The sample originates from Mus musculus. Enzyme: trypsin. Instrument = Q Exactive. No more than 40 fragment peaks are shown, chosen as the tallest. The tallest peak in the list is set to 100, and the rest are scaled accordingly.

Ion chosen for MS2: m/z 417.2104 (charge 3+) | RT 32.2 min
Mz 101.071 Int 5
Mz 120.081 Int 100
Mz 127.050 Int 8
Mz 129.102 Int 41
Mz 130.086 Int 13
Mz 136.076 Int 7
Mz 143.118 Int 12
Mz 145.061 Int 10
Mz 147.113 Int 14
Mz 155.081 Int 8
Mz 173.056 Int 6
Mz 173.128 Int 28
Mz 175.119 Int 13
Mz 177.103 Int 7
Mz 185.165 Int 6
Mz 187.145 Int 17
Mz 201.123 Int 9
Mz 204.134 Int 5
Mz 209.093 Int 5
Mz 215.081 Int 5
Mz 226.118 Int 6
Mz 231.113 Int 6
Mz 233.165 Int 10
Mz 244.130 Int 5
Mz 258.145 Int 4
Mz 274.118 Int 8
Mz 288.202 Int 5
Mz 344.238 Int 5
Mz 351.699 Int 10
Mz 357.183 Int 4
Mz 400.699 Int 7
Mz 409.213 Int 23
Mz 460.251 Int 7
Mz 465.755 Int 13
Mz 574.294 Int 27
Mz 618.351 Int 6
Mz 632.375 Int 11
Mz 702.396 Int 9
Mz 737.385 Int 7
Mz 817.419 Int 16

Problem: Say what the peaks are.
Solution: 175.119: y1; 288.202: y2; 460.251: y3; 574.294: y4; 702.396: y5; 351.699: y5++; 817.419: y6; 409.213: y6++; 465.755: y7++; 173.056: b2; 400.699: y6-NH3++; 145.061: a2; 244.130: int. DK; 120.081: imm(F)

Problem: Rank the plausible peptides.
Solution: DGFIDKND[+57.0215]LR [fairly confident]

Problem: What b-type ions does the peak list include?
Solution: b2.

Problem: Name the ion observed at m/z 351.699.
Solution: m/z 351.699 = y5++; the last 5 residues (KNDLR), charge 2+.

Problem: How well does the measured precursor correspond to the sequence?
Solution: The mass error is -0.4 ppm, as the calculated m/z is 417.2106.